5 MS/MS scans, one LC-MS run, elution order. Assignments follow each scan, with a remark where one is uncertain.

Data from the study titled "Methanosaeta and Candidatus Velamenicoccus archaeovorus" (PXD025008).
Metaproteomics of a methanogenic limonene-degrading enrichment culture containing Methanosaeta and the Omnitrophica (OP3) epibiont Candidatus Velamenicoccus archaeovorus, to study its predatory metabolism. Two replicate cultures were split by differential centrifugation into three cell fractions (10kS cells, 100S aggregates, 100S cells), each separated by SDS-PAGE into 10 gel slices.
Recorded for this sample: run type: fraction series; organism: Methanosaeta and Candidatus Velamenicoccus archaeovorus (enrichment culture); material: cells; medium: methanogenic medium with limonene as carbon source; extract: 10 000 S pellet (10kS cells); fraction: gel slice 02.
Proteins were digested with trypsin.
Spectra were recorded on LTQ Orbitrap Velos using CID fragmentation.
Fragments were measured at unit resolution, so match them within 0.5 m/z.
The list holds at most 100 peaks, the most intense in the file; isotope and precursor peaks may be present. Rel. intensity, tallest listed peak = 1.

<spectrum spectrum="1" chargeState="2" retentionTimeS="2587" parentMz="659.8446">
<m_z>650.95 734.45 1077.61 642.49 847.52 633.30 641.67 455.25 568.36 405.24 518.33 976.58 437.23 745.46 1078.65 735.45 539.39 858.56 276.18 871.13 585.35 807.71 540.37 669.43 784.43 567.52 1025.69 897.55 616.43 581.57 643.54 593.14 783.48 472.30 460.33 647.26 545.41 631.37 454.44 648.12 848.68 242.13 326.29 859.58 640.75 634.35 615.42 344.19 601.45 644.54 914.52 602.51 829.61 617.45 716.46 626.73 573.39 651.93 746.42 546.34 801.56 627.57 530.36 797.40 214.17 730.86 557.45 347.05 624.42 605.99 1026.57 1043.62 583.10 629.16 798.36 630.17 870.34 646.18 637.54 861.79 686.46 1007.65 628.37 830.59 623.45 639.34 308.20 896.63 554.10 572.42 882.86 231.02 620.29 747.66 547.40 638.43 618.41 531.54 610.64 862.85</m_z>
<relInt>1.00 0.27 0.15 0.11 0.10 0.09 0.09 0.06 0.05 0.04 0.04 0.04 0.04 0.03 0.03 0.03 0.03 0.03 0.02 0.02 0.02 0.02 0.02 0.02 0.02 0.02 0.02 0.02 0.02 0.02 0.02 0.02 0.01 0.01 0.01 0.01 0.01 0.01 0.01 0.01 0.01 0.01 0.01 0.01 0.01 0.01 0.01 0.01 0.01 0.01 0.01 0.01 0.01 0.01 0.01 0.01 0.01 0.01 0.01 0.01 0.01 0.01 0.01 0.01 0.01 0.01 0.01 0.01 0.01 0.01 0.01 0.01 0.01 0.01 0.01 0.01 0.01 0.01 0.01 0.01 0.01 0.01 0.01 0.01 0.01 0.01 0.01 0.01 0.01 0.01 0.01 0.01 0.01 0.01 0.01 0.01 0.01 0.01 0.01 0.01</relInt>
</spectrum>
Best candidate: QITEITDLETR
Match confidence: secure, 99%
Peaks accounted for: 276.18 [y2], 405.24 [y3], 455.25 [b4-NH3], 518.33 [y4], 539.39 [y9++], 568.36 [b5-NH3], 585.35 [b5], 633.30 [y5], 634.35 [y5 13C], 650.95 [parent-H2O++], 734.45 [y6], 735.45 [y6 13C], 847.52 [y7], 848.68 [y7 13C], 976.58 [y8], 1077.61 [y9], 1078.65 [y9 13C]

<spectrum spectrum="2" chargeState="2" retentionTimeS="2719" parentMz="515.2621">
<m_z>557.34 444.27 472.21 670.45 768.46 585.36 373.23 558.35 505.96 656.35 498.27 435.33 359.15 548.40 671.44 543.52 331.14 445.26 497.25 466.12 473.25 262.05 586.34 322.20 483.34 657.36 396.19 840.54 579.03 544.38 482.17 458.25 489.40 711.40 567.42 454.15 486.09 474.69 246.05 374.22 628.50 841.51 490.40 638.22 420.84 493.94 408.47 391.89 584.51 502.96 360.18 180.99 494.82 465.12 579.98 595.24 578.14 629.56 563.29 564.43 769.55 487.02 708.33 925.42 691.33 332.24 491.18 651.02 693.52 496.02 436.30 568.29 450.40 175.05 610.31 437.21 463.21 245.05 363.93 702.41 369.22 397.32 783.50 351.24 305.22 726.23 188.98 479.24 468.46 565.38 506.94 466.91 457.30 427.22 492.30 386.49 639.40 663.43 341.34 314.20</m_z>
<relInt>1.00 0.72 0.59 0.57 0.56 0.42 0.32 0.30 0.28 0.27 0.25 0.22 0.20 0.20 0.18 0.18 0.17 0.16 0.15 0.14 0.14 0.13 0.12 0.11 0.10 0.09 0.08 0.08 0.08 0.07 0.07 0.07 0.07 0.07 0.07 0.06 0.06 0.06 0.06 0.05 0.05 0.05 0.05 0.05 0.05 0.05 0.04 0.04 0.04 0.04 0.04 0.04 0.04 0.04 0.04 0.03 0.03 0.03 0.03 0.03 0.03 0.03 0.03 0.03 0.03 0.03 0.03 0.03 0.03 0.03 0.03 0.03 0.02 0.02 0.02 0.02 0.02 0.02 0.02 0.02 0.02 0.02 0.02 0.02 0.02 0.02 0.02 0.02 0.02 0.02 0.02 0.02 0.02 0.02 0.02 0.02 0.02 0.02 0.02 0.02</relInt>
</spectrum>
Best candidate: NM(ox)GYILFR
Match confidence: probable, 90%
Peaks accounted for: 175.05 [y1], 245.05 [b2-NH3], 262.05 [b2], 305.22 [y2-NH3], 322.20 [y2], 435.33 [y3], 436.30 [y3 13C], 465.12 [b4-NH3], 482.17 [b4], 548.40 [y4], 595.24 [b5], 691.33 [b6-NH3], 708.33 [b6], 711.40 [y5], 768.46 [y6], 769.55 [y6 13C]

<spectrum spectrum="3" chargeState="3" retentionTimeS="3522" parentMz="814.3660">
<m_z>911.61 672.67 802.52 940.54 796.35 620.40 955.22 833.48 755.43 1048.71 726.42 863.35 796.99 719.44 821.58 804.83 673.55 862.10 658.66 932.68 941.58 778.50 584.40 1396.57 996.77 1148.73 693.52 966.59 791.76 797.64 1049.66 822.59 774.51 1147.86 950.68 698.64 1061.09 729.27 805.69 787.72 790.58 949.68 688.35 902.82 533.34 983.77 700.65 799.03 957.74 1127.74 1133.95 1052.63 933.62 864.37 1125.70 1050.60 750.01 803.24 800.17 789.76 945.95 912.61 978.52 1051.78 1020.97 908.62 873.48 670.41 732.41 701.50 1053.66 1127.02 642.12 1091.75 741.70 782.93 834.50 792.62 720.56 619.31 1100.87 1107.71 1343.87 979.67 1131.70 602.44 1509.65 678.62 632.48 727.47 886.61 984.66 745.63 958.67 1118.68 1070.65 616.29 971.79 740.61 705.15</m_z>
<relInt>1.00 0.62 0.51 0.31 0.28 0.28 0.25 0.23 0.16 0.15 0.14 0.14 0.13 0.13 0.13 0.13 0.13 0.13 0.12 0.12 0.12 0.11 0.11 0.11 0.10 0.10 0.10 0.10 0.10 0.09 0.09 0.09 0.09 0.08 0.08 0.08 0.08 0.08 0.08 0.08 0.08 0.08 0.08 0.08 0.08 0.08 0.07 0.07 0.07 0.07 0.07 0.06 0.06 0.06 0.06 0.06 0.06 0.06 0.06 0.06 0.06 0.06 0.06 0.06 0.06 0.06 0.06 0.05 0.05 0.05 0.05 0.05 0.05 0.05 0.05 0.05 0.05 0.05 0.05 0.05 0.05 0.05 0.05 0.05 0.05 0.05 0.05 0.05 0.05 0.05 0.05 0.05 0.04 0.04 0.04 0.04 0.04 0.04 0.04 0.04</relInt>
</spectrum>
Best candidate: INEDM(ox)LMDESSDIVNVSTEQR
Match confidence: favoured, 65%
Also possible: INEDMLM(ox)DESSDIVNVSTEQR, outside chance, 30%
Peaks accounted for, taking the likeliest candidate: 533.34 [y4], 619.31 [b5], 620.40 [y5], 719.44 [y6], 720.56 [y6 13C], 755.43 [b13++], 804.83 [b14++], 833.48 [y7], 834.50 [y7 13C], 862.10 [b15++], 863.35 [b7], 864.37 [b7 13C], 911.61 [b16++], 932.68 [y8], 933.62 [y8 13C], 955.22 [b17++], 978.52 [b8], 1061.09 [b19-H2O++], 1396.57 [b12], 1509.65 [b13]

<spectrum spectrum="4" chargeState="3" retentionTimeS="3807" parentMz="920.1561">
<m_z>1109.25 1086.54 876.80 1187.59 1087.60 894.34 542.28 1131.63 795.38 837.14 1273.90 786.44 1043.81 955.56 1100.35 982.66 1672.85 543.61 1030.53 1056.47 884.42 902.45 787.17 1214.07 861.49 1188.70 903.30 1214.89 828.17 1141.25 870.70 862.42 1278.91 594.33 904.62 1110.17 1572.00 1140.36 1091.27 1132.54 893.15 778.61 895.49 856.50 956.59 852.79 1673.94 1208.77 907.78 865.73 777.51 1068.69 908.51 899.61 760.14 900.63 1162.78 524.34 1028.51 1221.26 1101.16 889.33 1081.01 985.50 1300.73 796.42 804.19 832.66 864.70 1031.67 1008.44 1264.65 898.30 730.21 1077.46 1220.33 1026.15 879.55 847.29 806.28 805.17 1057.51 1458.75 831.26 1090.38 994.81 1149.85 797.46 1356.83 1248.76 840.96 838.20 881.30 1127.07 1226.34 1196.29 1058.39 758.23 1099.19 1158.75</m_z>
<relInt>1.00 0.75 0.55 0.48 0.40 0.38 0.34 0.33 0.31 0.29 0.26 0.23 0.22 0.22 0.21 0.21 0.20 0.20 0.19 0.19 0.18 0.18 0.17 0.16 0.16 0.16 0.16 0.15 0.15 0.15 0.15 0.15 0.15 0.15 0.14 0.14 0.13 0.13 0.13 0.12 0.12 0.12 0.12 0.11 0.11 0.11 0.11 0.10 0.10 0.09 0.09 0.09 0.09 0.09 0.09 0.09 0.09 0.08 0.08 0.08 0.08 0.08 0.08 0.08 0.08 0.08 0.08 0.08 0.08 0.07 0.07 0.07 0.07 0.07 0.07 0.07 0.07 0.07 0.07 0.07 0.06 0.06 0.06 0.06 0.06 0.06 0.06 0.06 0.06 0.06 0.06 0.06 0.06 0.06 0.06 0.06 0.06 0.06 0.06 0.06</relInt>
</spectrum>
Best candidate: IVTEVPGVVSVTYNITPKPPSTM(ox)EAI
Match confidence: secure, 99%
Peaks accounted for: 524.34 [b5-H2O], 542.28 [b5], 594.33 [y11++], 777.51 [b15-H2O++ or b8-H2O], 786.44 [b15++], 795.38 [b8], 796.42 [b8 13C], 828.17 [b16-H2O++], 837.14 [b16++], 861.49 [y8], 889.33 [y16++], 894.34 [b9], 895.49 [b9 13C], 982.66 [y18++], 1086.54 [y10], 1087.60 [y10 13C], 1109.25 [y21++], 1131.63 [b22-H2O++], 1158.75 [y22++], 1187.59 [y11], 1188.70 [y11 13C], 1214.07 [b23++ or y23-H2O++], 1264.65 [y24-H2O++], 1273.90 [y24++], 1278.91 [b24++], 1300.73 [y12], 1458.75 [b14], 1672.85 [b16], 1673.94 [b16 13C]

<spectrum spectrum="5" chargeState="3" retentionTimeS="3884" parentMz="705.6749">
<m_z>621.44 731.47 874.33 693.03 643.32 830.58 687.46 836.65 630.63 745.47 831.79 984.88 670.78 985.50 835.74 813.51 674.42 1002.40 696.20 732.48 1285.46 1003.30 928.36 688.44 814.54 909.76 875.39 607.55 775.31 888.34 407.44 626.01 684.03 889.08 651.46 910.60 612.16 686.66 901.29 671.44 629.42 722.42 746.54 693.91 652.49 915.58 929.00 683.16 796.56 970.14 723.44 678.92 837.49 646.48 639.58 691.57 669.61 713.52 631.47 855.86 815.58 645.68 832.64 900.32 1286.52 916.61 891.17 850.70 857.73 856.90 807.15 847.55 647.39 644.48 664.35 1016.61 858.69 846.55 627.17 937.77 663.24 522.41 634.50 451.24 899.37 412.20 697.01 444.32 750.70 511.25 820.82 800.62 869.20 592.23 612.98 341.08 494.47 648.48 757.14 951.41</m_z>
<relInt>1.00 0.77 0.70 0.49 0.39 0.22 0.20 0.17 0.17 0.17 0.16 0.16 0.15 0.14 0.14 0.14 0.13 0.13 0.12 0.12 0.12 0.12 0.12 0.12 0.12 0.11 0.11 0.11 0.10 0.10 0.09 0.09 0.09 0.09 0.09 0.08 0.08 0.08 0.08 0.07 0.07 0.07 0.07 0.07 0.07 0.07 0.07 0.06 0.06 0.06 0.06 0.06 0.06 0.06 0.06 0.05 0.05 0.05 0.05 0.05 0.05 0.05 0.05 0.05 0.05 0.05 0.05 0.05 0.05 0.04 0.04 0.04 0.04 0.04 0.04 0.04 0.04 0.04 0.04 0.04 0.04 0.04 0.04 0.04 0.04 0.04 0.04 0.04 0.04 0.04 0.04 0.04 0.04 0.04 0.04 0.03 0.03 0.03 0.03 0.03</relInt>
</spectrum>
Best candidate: YYDWM(ox)VPQDAVGDSVLIK
Match confidence: probable, 85%
Peaks accounted for: 451.24 [y9++], 621.44 [y12++], 643.32 [b10++], 670.78 [y13++], 674.42 [y6], 684.03 [b11-H2O++], 693.03 [b11++], 731.47 [y7], 732.48 [y7 13C], 775.31 [b5], 813.51 [y8-NH3 or b14-H2O++], 830.58 [y8], 874.33 [b6], 875.39 [b6 13C], 928.36 [b16++], 984.88 [b17++], 1016.61 [y10], 1285.46 [b10], 1286.52 [b10 13C]